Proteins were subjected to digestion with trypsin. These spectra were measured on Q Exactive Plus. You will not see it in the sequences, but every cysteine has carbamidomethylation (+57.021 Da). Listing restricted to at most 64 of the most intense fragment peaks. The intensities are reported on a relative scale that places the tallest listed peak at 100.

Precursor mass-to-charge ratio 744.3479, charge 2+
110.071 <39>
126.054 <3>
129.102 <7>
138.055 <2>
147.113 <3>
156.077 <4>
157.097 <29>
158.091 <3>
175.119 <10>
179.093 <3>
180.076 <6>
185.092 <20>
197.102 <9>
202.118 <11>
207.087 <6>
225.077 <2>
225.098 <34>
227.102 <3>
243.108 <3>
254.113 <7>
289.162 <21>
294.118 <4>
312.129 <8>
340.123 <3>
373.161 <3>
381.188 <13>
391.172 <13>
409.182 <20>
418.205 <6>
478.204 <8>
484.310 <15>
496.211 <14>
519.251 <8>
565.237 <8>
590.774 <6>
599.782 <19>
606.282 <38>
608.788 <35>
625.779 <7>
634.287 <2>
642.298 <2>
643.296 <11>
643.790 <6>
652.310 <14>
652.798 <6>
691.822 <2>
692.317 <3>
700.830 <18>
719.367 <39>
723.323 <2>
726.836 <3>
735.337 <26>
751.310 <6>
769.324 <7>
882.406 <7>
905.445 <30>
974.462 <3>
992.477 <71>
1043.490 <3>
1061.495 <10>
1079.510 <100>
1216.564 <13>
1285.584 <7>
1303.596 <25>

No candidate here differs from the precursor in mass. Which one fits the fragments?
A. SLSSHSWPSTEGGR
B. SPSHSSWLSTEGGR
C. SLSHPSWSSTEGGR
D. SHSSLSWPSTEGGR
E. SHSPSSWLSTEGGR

Which one? B, SPSHSSWLSTEGGR. Match counts for b and y ions: 7 for A, 19 for B, 7 for C, 9 for D and 16 for E.

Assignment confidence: 99%
Matched peaks:
  175.119 y1
  289.162 y3
  418.205 y4
  519.251 y5
  606.282 y6
  719.367 y7
  905.445 y8
  992.477 y9
  1079.510 y10
  1216.564 y11
  608.788 y11++
  1303.596 y12
  652.310 y12++
  700.830 y13++
  185.092 b2
  409.182 b4
  496.211 b5
  769.324 b7
  882.406 b8
  158.091 y1-NH3
  974.462 y9-H2O
  1061.495 y10-H2O
  599.782 y11-H2O++
  1285.584 y12-H2O
  643.296 y12-H2O++
  643.790 y12-NH3++
  691.822 y13-H2O++
  692.317 y13-NH3++
  254.113 b3-H2O
  391.172 b4-H2O
  478.204 b5-H2O
  565.237 b6-H2O
  751.310 b7-H2O
  157.097 a2
  381.188 a4
  735.337 parent-H2O++
  197.102 int. SH-CO
  207.087 int. SH-H2O
  225.098 int. SH
  294.118 int. SHS-H2O
  312.129 int. SHS
  110.071 immonium H